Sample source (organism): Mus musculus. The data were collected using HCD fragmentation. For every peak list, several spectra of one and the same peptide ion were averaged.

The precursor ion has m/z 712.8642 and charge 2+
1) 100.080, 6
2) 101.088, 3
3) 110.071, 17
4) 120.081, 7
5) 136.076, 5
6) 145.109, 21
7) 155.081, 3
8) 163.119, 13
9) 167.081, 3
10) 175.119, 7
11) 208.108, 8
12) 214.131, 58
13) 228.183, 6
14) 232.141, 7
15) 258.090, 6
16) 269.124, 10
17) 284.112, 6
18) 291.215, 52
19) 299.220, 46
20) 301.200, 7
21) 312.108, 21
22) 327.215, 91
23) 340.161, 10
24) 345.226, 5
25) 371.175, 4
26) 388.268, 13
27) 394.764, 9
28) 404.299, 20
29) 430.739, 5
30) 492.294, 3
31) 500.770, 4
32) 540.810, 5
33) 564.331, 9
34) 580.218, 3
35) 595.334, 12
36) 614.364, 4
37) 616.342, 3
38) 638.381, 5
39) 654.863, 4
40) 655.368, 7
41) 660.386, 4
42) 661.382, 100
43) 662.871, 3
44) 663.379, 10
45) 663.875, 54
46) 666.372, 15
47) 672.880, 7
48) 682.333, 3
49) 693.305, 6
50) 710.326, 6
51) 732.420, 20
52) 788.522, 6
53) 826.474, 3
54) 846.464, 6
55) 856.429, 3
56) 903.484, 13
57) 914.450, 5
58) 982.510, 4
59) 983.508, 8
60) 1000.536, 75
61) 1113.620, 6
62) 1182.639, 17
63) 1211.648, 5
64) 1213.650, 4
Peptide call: (+144.10)-S(+79.97)LPGNAPC(+57.02)LK(+144.10)
Confidence: very high, 99%
PTMs: an iTRAQ 4-plex tag on the N-terminus, phosphorylation on S1, carbamidomethylation on C8 and an iTRAQ 4-plex tag on K10
Molecular formula: C53[13C]6H102N15[15N]2O19PS
Calculated monoisotopic mass: 1423.7138 Da
Matched intensity: 63%
Cleavages seen: 9 of 9
Source protein: AMP deaminase 2 (Ampd2, Q9DBT5)
Species: Mus musculus
Assigned peaks: cleaved tag 145.109, internal PG 155.081, internal PC(+57.02) 258.090, internal PGN 269.124, a1 284.112, y1 291.215, b1 312.108, b2-98 327.215, internal PGNA 340.161, internal PC(+57.02)L 371.175, y2 404.299, y8(2+) 500.770, y3 564.331, b5-98 595.334, y4 661.382, prec-98(2+) 663.875, b6-98 666.372, b5 693.305, y5 732.420, y6 846.464, y7 903.484, y8-17 983.508, y8 1000.536, y9 1113.620